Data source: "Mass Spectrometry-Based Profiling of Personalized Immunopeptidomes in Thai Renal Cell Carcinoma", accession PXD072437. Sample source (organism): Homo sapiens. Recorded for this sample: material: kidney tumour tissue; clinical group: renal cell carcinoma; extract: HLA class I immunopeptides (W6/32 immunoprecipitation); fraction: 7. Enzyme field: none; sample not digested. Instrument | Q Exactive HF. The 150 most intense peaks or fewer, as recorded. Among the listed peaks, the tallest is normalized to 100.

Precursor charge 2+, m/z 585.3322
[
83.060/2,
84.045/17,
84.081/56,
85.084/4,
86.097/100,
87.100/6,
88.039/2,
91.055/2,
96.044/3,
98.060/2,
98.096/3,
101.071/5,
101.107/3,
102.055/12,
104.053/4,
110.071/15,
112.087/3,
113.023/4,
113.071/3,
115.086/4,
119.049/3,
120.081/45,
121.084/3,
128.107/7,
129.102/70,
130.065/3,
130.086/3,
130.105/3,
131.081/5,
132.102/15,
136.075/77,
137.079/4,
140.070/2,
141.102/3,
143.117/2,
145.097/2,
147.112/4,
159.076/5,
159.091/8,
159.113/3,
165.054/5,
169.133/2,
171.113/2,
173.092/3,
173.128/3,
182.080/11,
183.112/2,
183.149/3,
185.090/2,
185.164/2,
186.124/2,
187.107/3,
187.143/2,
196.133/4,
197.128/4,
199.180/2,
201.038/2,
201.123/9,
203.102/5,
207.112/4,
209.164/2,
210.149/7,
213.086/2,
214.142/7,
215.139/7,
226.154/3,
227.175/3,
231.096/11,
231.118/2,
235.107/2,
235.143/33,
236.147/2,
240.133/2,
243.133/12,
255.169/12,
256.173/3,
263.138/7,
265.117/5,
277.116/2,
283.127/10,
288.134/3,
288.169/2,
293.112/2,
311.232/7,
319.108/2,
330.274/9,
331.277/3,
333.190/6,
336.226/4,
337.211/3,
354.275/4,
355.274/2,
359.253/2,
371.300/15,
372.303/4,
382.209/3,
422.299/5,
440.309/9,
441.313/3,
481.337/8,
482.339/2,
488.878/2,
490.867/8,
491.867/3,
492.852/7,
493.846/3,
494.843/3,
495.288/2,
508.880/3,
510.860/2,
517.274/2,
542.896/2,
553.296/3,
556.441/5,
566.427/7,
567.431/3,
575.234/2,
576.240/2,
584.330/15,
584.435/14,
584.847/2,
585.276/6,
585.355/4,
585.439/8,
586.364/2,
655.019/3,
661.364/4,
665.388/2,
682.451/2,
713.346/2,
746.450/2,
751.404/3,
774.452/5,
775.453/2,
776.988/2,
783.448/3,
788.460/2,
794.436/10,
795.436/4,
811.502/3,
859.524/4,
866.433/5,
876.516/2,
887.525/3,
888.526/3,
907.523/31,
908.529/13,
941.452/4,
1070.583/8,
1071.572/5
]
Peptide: VYLERLLTY (confident)
Calculated monoisotopic mass: 1168.6492 Da
Bonds covered: 7 of 8
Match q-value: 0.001
Residues whose order the peaks leave open: E4-R5
Identified fragments: 84.045 (immonium E-18), 86.097 (immonium L/I), 87.100 (immonium L/I isotope), 102.055 (immonium E), 112.087 (immonium R-17), 136.075 (immonium Y), 137.079 (immonium Y isotope), 182.080 (y1), 235.143 (a2), 236.147 (a2 isotope), 263.138 (b2), 265.117 (y2-18), 283.127 (y2), 661.364 (b5), 746.450 (a6), 774.452 (b6), 775.453 (b6 isotope), 794.436 (y6), 795.436 (y6 isotope), 887.525 (b7), 888.526 (b7 isotope), 907.523 (y7), 908.529 (y7 isotope), 1070.583 (y8)